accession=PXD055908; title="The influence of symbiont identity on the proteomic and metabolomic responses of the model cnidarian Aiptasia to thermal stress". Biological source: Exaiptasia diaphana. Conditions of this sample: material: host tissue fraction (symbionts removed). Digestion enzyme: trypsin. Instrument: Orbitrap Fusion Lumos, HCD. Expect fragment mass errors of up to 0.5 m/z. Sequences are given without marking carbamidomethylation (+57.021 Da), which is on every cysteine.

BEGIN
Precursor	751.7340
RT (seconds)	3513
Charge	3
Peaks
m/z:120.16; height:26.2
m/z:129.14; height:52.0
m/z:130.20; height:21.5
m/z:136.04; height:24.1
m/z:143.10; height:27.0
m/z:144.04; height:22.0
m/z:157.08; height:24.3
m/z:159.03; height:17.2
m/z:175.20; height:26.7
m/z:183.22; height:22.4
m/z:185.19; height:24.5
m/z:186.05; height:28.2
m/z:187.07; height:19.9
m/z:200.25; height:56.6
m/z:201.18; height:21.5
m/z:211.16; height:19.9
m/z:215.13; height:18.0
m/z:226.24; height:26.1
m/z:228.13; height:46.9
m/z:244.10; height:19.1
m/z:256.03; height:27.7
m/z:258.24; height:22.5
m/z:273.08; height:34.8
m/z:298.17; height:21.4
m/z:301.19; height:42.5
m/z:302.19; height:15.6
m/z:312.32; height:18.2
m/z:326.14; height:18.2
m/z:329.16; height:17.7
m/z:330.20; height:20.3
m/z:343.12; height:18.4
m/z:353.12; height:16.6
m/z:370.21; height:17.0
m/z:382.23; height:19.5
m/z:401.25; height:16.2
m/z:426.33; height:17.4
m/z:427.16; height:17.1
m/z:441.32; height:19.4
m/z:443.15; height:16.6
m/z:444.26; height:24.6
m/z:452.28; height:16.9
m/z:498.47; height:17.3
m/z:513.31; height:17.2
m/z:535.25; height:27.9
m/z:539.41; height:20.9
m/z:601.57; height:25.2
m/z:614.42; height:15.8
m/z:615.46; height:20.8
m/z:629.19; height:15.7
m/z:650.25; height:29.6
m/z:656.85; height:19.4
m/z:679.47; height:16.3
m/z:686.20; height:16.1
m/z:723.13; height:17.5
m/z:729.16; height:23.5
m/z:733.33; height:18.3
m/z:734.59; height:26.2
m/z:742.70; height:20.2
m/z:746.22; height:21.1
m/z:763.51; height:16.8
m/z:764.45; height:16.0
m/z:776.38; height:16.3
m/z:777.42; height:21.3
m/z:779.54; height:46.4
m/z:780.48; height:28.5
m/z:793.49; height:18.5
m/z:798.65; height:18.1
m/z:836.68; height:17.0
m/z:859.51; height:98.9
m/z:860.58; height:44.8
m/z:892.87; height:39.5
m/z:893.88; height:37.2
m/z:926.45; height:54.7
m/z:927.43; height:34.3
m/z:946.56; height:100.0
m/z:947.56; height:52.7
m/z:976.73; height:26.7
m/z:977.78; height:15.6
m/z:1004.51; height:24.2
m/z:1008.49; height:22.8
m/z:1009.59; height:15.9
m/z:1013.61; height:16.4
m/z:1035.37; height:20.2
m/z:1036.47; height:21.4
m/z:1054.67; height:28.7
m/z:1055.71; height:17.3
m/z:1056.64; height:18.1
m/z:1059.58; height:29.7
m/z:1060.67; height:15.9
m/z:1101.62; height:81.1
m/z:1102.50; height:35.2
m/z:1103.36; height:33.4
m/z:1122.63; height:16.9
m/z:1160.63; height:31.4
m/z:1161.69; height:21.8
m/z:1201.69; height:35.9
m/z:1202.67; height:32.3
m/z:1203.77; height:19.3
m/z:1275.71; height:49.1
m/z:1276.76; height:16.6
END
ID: SPANVIITLDKPLDLQCEAR
Posterior probability: 0.99
Mods: only the fixed ones
Calculated monoisotopic mass: 2252.1835 Da
Error: -1.5 ppm
Cleavages seen: 11 of 19
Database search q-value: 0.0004
Protein: Neuroglian-like (A0A913YNL4)
Residues: 532-551
Residues the ladder does not order: S1-P2, I7-D10, L13-D14, L15-Q16, C17-A19
Marked peaks:
175.20: y(1)
535.25: y(4)
776.38: y(6)
1004.51: y(8)
1101.62: y(9)
615.46: y(10)^2
836.68: y(14)^2
892.87: y(15)^2
1035.37: y(18)^2
185.19: b(2)
256.03: b(3)
370.21: b(4)
353.12: b(4)-17
157.08: a(2) or y(1)-18
228.13: a(3) or y(2)-18
1102.50: y(9)+i